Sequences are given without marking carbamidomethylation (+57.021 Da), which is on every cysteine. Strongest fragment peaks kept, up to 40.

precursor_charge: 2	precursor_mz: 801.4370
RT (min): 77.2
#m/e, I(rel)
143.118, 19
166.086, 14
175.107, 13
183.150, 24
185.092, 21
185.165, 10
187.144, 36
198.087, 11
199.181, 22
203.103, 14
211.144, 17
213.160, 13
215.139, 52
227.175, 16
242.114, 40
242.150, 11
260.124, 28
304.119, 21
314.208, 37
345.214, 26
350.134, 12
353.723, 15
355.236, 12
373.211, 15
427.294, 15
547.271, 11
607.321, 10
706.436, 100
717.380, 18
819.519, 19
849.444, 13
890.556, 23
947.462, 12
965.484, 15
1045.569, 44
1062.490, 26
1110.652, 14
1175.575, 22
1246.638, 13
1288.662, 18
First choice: TLVLLDTEGLGDVEK
Certainty: confident, 99%
Formula: C70H120N16O26
Calculated mass: 1600.8560 Da
Mass error: +2.2 ppm
Intensity explained: 28%
Bonds covered: 7 of 14
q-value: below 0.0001
Order not fixed by the main ion series: T1-L2, T7-E8, G9-L10, G11-K15
Ions assigned: y5 = 547.27; y7 = 717.38; y9 = 947.46; y10 = 1062.49; y11 = 1175.58; y12 = 1288.66; b2 = 215.14; b3 = 314.21; b4 = 427.29; a2 = 187.14
Probably co-isolated: TTGIVM(ox)DSGDGVTHTVPIYEGYALPHAILR (4+, m/z 800.66): b2 = 203.10; b3 = 260.12; b4 = 373.21; y6 = 706.44; y7 = 819.52; y8 = 890.56

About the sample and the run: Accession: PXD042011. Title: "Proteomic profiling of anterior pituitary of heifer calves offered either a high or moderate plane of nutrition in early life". The sample analysed here came from Bos taurus. Recorded for this sample: material: anterior pituitary; time: 21 weeks of age. Protein digestion was performed with trypsin. MS instrument: Q Exactive HF | fragmentation: HCD.